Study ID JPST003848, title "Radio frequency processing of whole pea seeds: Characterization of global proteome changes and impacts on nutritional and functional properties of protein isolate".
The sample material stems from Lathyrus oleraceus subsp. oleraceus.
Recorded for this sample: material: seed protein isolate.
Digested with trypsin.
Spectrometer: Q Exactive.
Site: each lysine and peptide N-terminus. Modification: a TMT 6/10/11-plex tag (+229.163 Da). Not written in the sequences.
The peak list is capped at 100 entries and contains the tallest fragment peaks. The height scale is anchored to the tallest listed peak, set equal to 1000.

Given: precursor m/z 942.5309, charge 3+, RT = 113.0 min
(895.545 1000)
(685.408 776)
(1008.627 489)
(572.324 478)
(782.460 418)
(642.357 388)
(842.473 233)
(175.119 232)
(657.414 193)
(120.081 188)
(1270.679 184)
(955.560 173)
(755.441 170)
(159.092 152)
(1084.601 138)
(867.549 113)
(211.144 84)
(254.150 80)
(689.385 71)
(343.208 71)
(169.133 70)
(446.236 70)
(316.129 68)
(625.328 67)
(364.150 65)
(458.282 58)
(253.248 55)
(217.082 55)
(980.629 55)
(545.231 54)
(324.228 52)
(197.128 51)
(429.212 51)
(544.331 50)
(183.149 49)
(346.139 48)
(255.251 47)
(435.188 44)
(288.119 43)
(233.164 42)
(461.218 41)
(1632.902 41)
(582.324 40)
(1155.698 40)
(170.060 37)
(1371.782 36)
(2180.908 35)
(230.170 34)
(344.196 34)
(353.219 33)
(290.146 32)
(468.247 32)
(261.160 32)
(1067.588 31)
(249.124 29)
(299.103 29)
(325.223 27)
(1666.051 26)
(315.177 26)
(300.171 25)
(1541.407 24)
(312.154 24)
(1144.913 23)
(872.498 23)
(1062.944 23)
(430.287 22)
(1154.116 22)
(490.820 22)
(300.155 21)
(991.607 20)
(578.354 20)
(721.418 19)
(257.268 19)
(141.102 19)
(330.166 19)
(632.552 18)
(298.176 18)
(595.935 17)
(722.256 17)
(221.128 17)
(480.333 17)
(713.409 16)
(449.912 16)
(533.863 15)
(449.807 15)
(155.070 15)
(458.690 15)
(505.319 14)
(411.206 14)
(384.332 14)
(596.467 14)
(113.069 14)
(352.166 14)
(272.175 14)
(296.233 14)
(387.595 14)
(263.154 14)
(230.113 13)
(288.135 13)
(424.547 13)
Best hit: DLNLPLIFTDALWELSLPVGVDR (confidence 0.99)
PTMs: only the fixed ones | Formula: C129[13C]4H210N29[15N]O37 | Precursor mass error: +4.6 ppm | Backbone bonds with an ion: 17 of 22 | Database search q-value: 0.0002 | Protein: Alpha/beta hydrolase fold-3 domain-containing protein (KIW84_065485, A0A9D4WGW5) | Protein's organism: Pisum sativum | Neutral mass: 2824.571 Da | Order not fixed by the main ion series: D1-L2, T9-D10, A11-L12, P18-V19, G20-V21
Peak annotations: {"y1": 175.12, "y2": 290.15, "y4": 446.24, "y6": 642.36, "y7": 755.44, "y8": 842.47, "y9": 955.56, "y10": 1084.60, "y11": 1270.68, "b2": 458.28, "b3": 572.32, "b4": 685.41, "b5": 782.46, "b6": 895.55, "b7": 1008.63, "b8": 1155.70, "b10": 1371.78, "y4-NH3": 429.21, "y6-NH3": 625.33, "b7-NH3": 991.61, "a2": 430.29, "a3": 544.33, "a4": 657.41, "a6": 867.55, "a7": 980.63, "int. PV-CO": 169.13, "int. LP-CO": 183.15, "int. PV": 197.13, "int. LP": 211.14, "int. TD": 217.08, "int. FT-CO": 221.13, "int. IF-CO": 233.16, "int. FT": 249.12, "int. PVG": 254.15, "int. IF": 261.16, "int. LW-CO": 272.18, "int. TDA": 288.12, "int. WE-CO": 288.14, "int. SLP": 298.18, "int. DAL": 300.16, "int. LW": 300.17, "int. ELS-H2O": 312.15, "int. WE": 316.13, "int. LPL": 324.23, "int. ELS": 330.17, "int. FTD-H2O": 346.14, "int. PVGV": 353.22, "int. FTD": 364.15, "int. FTDA": 435.19, "int. PVGVD": 468.25, "Imm-F": 120.08, "Imm-W": 159.09, "intact tag": 230.17}